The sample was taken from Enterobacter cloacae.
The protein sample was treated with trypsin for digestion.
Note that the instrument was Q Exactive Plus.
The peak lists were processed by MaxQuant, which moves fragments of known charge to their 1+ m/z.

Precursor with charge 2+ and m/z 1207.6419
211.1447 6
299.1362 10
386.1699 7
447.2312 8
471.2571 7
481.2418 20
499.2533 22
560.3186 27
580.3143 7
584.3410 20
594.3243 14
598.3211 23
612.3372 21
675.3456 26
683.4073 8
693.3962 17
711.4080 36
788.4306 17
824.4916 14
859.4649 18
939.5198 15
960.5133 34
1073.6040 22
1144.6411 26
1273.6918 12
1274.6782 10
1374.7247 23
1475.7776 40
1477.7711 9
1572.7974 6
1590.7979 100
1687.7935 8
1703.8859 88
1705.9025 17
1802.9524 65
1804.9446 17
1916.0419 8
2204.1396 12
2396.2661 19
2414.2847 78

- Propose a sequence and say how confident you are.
  LPSGGSIVIDTTEALTAIDINSAR
Estimated confidence: 99%
Also possible: none

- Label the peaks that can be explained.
  b(2) at 211.1447 | PSGG internal at 299.1362 | PSGGS internal at 386.1699 | y(4) at 447.2312 | a(6) at 471.2571 | b(6)-H2O at 481.2418 | b(6) at 499.2533 | y(5) at 560.3186 | a(7) at 584.3410 | b(7)-H2O at 594.3243 | b(7) at 612.3372 | y(6) at 675.3456 | a(8) at 683.4073 | b(8)-H2O at 693.3962 | b(8) at 711.4080 | y(7) at 788.4306 | b(9) at 824.4916 | y(8) at 859.4649 | b(10) at 939.5198 | y(9) at 960.5133 | y(10) at 1073.6040 | y(11) at 1144.6411 | y(12) at 1273.6918 | y(13) at 1374.7247 | y(14) at 1475.7776 | y(15)-H2O at 1572.7974 | y(15) at 1590.7979 | y(16) at 1703.8859 | y(17) at 1802.9524 | y(18) at 1916.0419 | y(22) at 2204.1396 | precursor at 2414.2847